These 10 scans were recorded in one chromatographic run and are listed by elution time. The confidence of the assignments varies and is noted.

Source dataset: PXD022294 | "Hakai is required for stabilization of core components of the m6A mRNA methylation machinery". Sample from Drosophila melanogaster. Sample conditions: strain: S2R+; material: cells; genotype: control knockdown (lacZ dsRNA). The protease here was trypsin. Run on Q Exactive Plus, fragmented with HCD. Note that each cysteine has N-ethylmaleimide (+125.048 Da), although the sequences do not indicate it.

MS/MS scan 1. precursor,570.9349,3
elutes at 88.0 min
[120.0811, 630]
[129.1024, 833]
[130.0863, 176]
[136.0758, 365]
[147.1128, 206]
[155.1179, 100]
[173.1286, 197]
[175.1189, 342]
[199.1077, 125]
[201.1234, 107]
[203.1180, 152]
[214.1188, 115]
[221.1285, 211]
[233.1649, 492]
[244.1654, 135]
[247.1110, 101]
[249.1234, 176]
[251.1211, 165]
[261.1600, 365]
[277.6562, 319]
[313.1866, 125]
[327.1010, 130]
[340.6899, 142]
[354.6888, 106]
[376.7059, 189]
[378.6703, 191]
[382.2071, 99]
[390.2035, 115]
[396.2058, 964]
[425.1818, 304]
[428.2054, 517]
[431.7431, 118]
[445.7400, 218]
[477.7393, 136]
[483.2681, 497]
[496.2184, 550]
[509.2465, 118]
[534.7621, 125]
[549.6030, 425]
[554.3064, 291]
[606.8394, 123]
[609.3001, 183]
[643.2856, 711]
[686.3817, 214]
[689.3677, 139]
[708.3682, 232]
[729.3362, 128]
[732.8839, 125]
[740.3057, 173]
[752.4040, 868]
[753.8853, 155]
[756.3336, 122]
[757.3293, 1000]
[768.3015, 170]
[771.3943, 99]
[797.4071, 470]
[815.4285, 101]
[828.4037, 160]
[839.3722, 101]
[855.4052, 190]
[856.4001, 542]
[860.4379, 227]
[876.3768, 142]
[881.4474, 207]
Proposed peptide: HKEVDVM(ox)VNFASM(diox)R (probable, 90%)
Bonds covered: 8 of 13
Marked peaks:
757.33: y6
643.29: y5
120.08: imm. F
496.22: y4
856.40: y7
428.21: b7²⁺
549.60: precursor-CH4SO³⁺
175.12: y1
425.18: y3
708.37: b6
855.41: b7
609.30: b5
740.31: y6-NH3
477.74: b8²⁺
534.76: b9²⁺
354.69: b6²⁺
839.37: y7-NH3

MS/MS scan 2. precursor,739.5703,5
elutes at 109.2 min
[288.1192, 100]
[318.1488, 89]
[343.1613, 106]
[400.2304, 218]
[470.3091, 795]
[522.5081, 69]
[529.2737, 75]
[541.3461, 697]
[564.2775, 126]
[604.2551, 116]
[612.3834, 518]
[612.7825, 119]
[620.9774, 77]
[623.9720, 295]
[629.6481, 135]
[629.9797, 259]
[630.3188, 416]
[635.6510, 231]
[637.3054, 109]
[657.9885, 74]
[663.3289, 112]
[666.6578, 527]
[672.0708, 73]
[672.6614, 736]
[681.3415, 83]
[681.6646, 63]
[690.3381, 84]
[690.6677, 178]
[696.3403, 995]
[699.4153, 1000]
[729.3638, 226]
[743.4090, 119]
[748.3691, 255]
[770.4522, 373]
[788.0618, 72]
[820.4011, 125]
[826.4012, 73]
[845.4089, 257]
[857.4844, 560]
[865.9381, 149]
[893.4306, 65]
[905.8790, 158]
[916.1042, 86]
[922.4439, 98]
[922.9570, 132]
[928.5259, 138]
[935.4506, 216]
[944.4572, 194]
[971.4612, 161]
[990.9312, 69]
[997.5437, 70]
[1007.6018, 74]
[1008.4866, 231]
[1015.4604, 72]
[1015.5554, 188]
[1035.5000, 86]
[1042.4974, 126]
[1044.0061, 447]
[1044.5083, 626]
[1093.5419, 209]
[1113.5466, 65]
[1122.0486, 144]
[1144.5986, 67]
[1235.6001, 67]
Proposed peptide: KTTVAHDSHVFHSGAGGPTQAVGFSAESASASAAPVVR as its M+2 isotope (probable, 90%)
Bonds covered: 16 of 37
Marked peaks:
699.42: y7
696.34: b21³⁺
470.31: y4
672.66: b20³⁺
541.35: y5
1044.51: b21²⁺+i
857.48: y9
612.38: y6
1044.01: b21²⁺
630.32: b19³⁺+i
770.45: y8
629.98: b19³⁺
845.41: b17²⁺
748.37: b23³⁺
1008.49: b20²⁺
729.36: b22³⁺
935.45: b19-H2O²⁺
1093.54: b22²⁺
944.46: b19²⁺
1015.56: y11
1122.05: b23²⁺
928.53: y10
288.12: int. SAE
1035.50: b21-NH3²⁺
826.40: b25³⁺
997.54: y11-H2O
1144.60: y12
1113.55: b23-NH3²⁺

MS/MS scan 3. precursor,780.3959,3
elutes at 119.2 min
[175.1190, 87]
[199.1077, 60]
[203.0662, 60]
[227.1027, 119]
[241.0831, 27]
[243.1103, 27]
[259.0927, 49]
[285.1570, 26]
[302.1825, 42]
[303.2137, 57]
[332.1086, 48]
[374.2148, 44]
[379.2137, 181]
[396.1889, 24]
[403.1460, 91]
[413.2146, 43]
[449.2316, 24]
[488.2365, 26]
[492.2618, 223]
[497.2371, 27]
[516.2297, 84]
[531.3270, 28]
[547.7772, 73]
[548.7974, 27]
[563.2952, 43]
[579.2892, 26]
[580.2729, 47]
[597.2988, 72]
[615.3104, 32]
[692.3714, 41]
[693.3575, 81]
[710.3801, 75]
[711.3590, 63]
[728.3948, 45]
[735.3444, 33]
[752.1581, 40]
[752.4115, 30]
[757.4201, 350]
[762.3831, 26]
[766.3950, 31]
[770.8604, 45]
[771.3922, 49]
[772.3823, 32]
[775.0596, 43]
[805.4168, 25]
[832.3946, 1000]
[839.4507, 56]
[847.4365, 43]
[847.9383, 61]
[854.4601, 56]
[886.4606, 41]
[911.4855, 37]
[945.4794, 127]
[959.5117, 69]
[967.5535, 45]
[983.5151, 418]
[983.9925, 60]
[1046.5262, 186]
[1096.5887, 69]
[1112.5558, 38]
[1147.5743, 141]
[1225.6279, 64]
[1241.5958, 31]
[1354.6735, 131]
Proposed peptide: SDEALKPILEEEPEPEVEKR as its M+2 isotope (probable, 90%)
Bonds covered: 15 of 19
Marked peaks:
983.52: y8
757.42: y6
492.26: y8²⁺
379.21: y6²⁺
1354.67: b12
227.10: int. EP
403.15: b4
175.12: y1
516.23: b5
547.78: y9-H2O²⁺
1096.59: b10
959.51: y16-NH3²⁺
1225.63: b11
711.36: int. PILEEE
847.94: y14²⁺+i
203.07: b2
199.11: int. EP-CO
303.21: y2
854.46: b8
259.09: int. EE
332.11: b3
967.55: b9
847.44: y14²⁺
886.46: y7
1112.56: y9
911.49: y15²⁺
1241.60: y10
531.33: y4
241.08: int. EE-H2O
548.80: b10²⁺
488.24: a5

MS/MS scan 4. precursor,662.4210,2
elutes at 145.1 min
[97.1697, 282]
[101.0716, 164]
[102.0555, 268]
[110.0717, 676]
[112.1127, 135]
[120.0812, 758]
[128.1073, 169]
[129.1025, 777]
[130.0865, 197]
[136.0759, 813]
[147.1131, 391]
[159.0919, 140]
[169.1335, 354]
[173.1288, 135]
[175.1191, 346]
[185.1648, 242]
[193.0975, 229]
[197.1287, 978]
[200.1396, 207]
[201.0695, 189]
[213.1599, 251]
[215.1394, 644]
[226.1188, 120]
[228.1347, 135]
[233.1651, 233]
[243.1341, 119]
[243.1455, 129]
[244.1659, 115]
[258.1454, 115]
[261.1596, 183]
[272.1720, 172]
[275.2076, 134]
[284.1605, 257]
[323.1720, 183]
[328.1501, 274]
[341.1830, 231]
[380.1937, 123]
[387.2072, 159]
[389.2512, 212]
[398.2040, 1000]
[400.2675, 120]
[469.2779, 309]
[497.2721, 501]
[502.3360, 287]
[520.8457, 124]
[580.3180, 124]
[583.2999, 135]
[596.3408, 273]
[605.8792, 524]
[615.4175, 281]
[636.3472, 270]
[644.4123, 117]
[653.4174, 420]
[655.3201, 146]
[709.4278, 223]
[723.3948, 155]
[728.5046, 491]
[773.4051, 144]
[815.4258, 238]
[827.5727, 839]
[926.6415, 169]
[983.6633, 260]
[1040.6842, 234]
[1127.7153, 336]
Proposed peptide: (+26)-LGSGGVVLLLNKK (likely, 70%)
Marked peaks:
398.20: b5
197.13: b2
827.57: y7
129.10: y1-H2O
497.27: b6
728.50: y6
653.42: precursor-H2O²⁺
147.11: y1
169.13: a2
1127.72: y11
469.28: a6
502.34: y4
615.42: y5
596.34: b7
983.66: y9
284.16: b3
213.16: int. VL
185.16: int. VL-CO
1040.68: y10
341.18: b4
709.43: b8
389.25: y3
200.14: int. LN-CO
130.09: y1-NH3
323.17: b4-H2O
926.64: y8
228.13: int. LN
112.11: a1
275.21: y2
243.15: int. NK
520.85: y10²⁺
380.19: b5-H2O

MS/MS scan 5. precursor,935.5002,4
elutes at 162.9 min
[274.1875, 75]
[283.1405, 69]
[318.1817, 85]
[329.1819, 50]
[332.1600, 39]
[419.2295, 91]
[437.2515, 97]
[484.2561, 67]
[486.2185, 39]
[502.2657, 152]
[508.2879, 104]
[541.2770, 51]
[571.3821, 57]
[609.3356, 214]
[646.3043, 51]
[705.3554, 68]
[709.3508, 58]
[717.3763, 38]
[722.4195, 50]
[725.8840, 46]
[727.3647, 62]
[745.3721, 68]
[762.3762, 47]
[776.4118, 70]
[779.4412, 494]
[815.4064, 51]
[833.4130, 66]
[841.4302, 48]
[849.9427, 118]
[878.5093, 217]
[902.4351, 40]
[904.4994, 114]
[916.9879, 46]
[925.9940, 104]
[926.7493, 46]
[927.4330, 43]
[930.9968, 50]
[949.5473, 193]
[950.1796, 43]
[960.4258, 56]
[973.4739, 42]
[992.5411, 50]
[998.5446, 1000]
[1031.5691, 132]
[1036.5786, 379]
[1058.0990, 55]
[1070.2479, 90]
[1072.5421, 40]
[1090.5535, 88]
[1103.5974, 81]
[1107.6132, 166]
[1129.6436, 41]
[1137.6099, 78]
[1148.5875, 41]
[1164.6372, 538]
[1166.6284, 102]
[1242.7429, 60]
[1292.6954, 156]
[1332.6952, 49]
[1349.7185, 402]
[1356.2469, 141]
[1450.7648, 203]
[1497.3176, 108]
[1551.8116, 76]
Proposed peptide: GIASTTDVPGGAPAEGNKPIIEEYKLDTDVKPTLLK as its M+1 isotope (probable, 90%)
Bonds covered: 8 of 35
Marked peaks:
998.54: y28³⁺
1356.25: y24²⁺
1031.57: y29³⁺
904.50: y24³⁺
1497.32: y28²⁺
1103.60: y31³⁺
283.14: int. PGGA
745.37: b8
727.36: b8-H2O
571.38: y5
1058.10: y18²⁺
646.30: b7
329.18: b4
931.00: precursor-NH3⁴⁺
1129.64: y10
717.38: a8

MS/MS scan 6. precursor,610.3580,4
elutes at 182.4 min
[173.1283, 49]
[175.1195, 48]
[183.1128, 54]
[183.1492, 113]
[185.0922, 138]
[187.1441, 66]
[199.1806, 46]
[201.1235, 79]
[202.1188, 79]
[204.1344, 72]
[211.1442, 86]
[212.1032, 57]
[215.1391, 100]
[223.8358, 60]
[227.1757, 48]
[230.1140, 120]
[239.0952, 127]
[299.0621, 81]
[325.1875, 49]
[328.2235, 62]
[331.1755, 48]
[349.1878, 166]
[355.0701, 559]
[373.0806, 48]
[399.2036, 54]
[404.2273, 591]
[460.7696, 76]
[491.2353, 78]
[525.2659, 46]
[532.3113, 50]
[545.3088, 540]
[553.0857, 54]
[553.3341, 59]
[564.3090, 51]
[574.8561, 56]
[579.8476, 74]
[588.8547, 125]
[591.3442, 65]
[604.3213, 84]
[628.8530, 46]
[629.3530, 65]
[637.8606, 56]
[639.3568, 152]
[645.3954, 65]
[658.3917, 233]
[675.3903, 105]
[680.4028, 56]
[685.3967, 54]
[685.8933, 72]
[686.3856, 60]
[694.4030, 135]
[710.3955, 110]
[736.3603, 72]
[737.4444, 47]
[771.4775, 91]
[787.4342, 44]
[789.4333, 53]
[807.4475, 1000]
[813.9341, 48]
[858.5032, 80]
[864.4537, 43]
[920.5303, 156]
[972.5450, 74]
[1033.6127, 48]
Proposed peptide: QTPLNAEKPLVTLLLPAGHQIGK (probable, 90%)
Bonds covered: 7 of 22
Marked peaks:
807.45: y8
404.23: y8²⁺
920.53: y9
639.36: y6
694.40: b13-H2O²⁺
230.11: b2
710.40: y7
604.32: int. PAGHQI
202.12: a2
491.24: int. PAGHQ
460.77: y9²⁺
204.13: y2
736.36: b7-H2O
328.22: int. TLL
553.33: y21⁴⁺+i
212.10: b2-H2O
637.86: b12-H2O²⁺
553.09: y21⁴⁺
325.19: int. PLN
1033.61: y10
525.27: int. PLNAE
864.45: b8-H2O

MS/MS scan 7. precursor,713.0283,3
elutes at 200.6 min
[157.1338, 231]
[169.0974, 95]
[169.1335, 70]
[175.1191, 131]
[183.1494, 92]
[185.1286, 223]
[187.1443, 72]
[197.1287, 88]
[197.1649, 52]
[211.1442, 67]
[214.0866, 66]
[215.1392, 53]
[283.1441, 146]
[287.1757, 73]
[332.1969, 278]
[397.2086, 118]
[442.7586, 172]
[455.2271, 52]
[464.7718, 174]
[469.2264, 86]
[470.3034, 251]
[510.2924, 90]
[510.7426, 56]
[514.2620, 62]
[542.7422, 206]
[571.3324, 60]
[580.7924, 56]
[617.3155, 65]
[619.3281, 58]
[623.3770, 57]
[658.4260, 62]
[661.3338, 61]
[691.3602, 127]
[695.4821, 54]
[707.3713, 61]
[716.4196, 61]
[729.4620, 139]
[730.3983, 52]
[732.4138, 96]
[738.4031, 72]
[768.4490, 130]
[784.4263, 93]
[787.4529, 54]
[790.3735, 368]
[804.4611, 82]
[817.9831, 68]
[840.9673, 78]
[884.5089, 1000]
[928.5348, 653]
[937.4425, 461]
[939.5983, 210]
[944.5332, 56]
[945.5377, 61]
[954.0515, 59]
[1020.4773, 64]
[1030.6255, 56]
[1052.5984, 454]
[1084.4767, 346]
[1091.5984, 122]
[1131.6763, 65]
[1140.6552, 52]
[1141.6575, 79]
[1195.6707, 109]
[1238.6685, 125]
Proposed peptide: LREDFEFM(ox)PAPALDLLDK as its M+1 isotope (probable, 90%)
Bonds covered: 8 of 17
Marked peaks:
884.51: y8
937.44: b7
1052.60: y10
790.37: b6
1084.48: b8
157.13: int. AL-CO
185.13: int. AL
542.74: b8²⁺
442.76: y8²⁺
691.36: precursor-CH4SO³⁺
397.21: int. PALD
169.10: int. PA
510.29: int. PALDL
469.23: b7²⁺
1020.48: b8-CH4SO
514.26: b4
661.33: b5
716.42: y6
623.38: int. PALDLL
787.45: y7

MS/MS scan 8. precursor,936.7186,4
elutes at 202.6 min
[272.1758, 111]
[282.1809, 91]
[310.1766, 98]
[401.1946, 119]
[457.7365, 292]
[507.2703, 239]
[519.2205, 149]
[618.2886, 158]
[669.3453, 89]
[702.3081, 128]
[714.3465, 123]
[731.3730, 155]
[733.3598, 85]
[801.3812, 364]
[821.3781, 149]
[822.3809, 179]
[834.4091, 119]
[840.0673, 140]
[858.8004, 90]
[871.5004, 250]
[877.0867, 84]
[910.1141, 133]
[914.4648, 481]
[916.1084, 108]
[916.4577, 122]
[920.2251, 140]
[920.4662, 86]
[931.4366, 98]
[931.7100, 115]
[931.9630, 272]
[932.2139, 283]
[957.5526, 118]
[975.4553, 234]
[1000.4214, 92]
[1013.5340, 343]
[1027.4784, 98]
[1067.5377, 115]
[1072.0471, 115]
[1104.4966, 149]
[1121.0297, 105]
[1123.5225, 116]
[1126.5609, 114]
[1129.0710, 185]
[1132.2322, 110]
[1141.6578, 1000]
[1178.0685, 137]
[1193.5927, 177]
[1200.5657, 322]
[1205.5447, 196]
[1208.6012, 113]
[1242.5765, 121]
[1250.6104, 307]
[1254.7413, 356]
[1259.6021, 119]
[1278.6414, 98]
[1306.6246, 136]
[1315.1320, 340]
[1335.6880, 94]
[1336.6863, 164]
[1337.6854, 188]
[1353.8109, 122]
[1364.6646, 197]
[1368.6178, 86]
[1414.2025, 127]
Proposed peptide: M(ox)AKPEEVLVVENENGEVVREFMKDTNSINLYK as its M+3 isotope (probable, 85%)
Bonds covered: 12 of 31
Marked peaks:
914.46: b8
801.38: b7
1013.53: b9
1315.13: y22²⁺
1250.61: y21²⁺
457.74: b8²⁺
932.21: precursor-NH3⁴⁺+2i
931.96: precursor-NH3⁴⁺+i
507.27: b9²⁺
1364.66: y23²⁺
1129.07: y19²⁺
1193.59: y20²⁺
1306.62: y22-NH3²⁺
910.11: y23³⁺
702.31: b6
1414.20: y24²⁺
401.19: b7²⁺
931.71: precursor-NH3⁴⁺
1072.05: y18²⁺
1067.54: y9
1132.23: y29³⁺
310.18: y2
669.35: b12-H2O²⁺
877.09: y22³⁺

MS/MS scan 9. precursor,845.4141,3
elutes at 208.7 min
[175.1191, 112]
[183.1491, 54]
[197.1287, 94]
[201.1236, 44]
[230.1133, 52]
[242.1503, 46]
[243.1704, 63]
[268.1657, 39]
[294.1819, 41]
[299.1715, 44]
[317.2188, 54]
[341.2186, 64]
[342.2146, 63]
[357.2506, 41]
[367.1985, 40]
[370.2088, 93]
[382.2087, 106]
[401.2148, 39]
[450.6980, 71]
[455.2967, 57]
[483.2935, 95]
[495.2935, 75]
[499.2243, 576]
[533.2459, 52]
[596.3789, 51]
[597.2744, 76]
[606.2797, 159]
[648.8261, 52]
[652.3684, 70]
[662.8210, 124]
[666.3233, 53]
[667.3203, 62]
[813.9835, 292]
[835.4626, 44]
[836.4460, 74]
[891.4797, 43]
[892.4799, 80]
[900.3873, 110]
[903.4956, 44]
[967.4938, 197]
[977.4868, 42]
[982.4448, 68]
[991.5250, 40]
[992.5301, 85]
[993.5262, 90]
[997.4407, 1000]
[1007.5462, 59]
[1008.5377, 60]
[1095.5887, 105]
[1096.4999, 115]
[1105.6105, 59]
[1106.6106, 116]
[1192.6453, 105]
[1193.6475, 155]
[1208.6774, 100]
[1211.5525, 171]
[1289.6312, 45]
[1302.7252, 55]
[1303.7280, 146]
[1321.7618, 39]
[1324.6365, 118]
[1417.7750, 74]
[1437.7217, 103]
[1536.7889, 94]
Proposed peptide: FCVHAGEITQLLVPPESCSPR as its M+1 isotope (probable, 90%)
Bonds covered: 7 of 20
Marked peaks:
997.44: y8
499.22: y8²⁺
1211.55: b10
606.28: b10²⁺
662.82: b11²⁺
1324.64: b11
1096.50: y9
175.12: y1
900.39: y7
1437.72: b12
197.13: int. VP
1536.79: b13
597.27: b10-H2O²⁺
450.70: y7²⁺
982.44: b8
230.11: int. TQ
533.25: b9-H2O²⁺
242.15: int. QL
294.18: int. VPP

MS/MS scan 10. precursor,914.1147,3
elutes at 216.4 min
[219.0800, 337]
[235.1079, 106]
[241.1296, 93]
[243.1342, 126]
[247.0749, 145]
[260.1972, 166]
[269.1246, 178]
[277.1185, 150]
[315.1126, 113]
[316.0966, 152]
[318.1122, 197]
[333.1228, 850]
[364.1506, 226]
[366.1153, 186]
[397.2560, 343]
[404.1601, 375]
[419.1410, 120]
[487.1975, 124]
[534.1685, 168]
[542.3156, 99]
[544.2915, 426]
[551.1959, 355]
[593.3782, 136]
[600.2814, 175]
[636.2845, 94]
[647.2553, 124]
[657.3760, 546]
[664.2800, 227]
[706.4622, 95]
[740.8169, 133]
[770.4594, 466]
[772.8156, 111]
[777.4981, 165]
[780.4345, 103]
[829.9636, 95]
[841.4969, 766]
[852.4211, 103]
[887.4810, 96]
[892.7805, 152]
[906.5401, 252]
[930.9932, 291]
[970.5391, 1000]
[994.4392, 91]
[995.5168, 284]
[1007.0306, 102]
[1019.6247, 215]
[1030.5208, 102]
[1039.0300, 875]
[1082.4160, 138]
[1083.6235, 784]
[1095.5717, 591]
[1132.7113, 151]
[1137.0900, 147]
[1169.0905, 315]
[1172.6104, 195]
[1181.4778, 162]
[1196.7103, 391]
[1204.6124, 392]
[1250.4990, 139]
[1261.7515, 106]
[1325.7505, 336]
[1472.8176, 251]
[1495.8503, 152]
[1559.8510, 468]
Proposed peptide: NAMAM(diox)LSESDVSFELLEALLM(ox)HIK (possible, 55%); alternatively NAM(diox)AMLSESDVSFELLEALLM(ox)HIK (unlikely, 35%)
Too few site-determining ions to place the modification firmly.
Marked peaks for the leading candidate:
970.54: y8
1039.03: y18²⁺
1083.62: y9
841.50: y7
1095.57: y19²⁺
657.38: y5
1559.85: y13
770.46: y6
544.29: y4
1196.71: y10
551.20: b5
397.26: y3
1325.75: y11
930.99: y16²⁺
995.52: y17²⁺
906.54: y8-CH4SO
1472.82: y12
664.28: b6
364.15: int. SFE
1019.62: y9-CH4SO
366.12: int. MAM(diox)
534.17: b5-NH3
260.20: y2
777.50: y7-CH4SO
1181.48: b11
1495.85: y13-CH4SO
892.78: precursor-CH4SO³⁺
1132.71: y10-CH4SO
277.12: int. FE
1250.50: b12-H2O
1082.42: b10
593.38: y5-CH4SO
243.13: int. EL
647.26: b6-NH3
419.14: int. SESD
235.11: int. SF
1261.75: y11-CH4SO
780.43: y13²⁺
852.42: y22³⁺
1030.52: y18-NH3²⁺
1007.03: y18-CH4SO²⁺
542.32: y9²⁺
887.48: y15²⁺
706.46: y6-CH4SO
829.96: y14²⁺
636.28: a6